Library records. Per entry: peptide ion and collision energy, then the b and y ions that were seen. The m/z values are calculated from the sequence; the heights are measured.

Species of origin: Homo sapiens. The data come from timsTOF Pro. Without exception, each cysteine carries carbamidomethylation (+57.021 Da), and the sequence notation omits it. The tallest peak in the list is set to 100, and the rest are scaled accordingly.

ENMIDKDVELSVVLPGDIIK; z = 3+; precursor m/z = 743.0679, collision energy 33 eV
244.093	32	b(2)
321.695	42	y(6)^2
375.133	40	b(3)
545.329	37	y(5)
594.284	58	b(10)^2
603.244	41	b(5)
637.800	79	b(11)^2
642.382	100	y(6)
687.334	92	b(12)^2
736.869	39	b(13)^2
755.466	28	y(7)
846.366	10	b(7)
854.535	92	y(8)
870.448	45	b(16)^2
945.435	28	b(8)
953.603	23	y(9)
1040.635	64	y(10)
1074.477	34	b(9)

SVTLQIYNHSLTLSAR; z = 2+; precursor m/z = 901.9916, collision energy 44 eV
288.155	40	b(3)
333.188	22	y(3)
401.239	36	b(4)
446.272	42	y(4)
529.298	63	b(5)
547.320	47	y(5)
642.382	62	b(6)
660.404	48	y(6)
747.436	64	y(7)
805.445	30	b(7)
884.495	100	y(8)
919.488	28	b(8)
998.538	65	y(9)
1056.547	31	b(9)
1143.579	21	b(10)
1161.601	78	y(10)
1256.663	37	b(11)
1274.685	35	y(11)
1402.744	19	y(12)
1470.795	13	b(13)

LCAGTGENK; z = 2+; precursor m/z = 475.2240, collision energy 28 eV
447.220	98	y(4)
548.267	26	y(5)
605.289	100	y(6)
676.326	47	y(7)
689.292	53	b(7)
836.357	40	y(8)

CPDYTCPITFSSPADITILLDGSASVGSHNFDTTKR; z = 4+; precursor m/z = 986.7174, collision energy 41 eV
581.784	92	y(10)^2
631.318	59	y(11)^2
637.229	71	b(5)
710.352	61	y(13)^2
782.379	100	y(15)^2
797.259	78	b(6)
839.893	58	y(16)^2
896.435	57	y(17)^2
952.977	70	y(18)^2
1007.396	52	b(8)
1060.043	46	y(20)^2
1108.444	14	b(9)
1162.560	53	y(10)
1174.098	55	y(22)^2
1209.617	36	y(23)^2
1258.143	57	y(24)^2
1301.659	74	y(25)^2
1342.544	33	b(11)

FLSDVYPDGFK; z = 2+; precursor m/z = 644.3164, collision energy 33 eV
261.160	23	b(2)
351.203	29	y(3)
463.219	22	b(4)
466.230	31	y(4)
562.287	25	b(5)
563.282	100	y(5)
725.350	47	b(6)
726.346	95	y(6)
825.414	38	y(7)
940.441	29	y(8)
1027.473	39	y(9)
1140.557	35	y(10)